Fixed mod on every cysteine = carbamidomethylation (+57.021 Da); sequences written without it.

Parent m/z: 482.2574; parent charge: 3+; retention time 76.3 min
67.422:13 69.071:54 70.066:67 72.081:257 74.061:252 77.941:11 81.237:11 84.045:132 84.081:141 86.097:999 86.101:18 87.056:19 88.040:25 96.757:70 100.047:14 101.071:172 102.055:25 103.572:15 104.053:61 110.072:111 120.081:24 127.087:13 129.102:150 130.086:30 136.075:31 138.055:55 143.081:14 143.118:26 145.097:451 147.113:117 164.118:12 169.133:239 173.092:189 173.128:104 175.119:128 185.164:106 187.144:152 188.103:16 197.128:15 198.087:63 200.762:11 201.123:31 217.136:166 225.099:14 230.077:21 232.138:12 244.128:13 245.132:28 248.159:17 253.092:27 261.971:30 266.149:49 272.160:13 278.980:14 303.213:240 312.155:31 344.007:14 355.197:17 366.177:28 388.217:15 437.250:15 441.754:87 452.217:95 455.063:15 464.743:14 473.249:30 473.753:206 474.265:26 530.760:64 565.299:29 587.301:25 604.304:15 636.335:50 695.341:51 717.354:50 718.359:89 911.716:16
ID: TAVIDHINYDKR
How sure: firm, 99%
Next best: none
Monoisotopic mass: 1443.7470 Da; Precursor mass error: +2.3 ppm; Explained intensity: 51%; From protein: Dolichyl-diphosphooligosaccharide--protein glycosyltransferase 48 kDa subunit (TRIADDRAFT_37905, B3S0A3); Residues: 138-149; Precursor neutral mass: 1443.750 Da; Stretches of unproven order: T1-A2, H6-I7, N8-D10
Assigned peaks:
175.12,y1
303.21,y2
695.34,y5
473.25,y7^2+
530.76,y8^2+
587.30,y9^2+
173.09,b2
272.16,b3
74.06,a1
145.10,a2
225.10,int DH-CO
244.13,int DK
253.09,int DH
366.18,int IDH
72.08,V immonium
84.08,K-NH3 immonium
86.10,L/I immonium
87.06,N immonium
88.04,D immonium
110.07,H immonium
136.08,Y immonium

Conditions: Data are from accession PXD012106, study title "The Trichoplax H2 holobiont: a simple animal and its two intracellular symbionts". The biological material was derived from Trichoplax sp. H2. Recorded for this sample: material: whole animals. Proteins were cut into peptides with trypsin. Acquisition details: instrument Q Exactive, fragmentation HCD.